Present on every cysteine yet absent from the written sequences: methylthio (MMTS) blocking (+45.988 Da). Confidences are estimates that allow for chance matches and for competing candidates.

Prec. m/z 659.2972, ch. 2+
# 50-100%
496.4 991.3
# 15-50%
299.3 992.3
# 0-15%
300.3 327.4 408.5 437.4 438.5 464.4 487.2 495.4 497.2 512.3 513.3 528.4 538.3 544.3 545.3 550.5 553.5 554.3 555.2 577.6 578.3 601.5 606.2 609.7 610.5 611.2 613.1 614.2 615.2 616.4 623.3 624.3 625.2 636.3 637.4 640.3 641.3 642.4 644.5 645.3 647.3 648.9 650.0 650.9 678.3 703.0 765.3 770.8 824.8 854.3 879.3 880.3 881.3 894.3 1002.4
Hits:
1. YYPESDVSTEK | secure, 99%
Formula: C58H84N12O23
Share of listed intensity explained: 64%
Backbone bonds with an ion: 3 of 10
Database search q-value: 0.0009
Organism: Bemisia tabaci
Residues the ladder does not order: P3-E4, D6-K11
Fragment matches: {"299.3": "a2", "327.4": "b2", "496.4": "y9^2+", "545.3": "y5-18", "640.3": "b5", "765.3": "y7", "991.3": "y9", "992.3": "y9 13C"}

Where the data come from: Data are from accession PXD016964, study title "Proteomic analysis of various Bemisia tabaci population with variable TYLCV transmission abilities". Origin (species): Bemisia tabaci. Experimental condition: material: whole adult insects; medium: cotton seedlings. Proteins were subjected to digestion with trypsin. Mass spectrometer used: LTQ Orbitrap Velos. Low-resolution MS/MS; allow 0.5 m/z on fragment masses.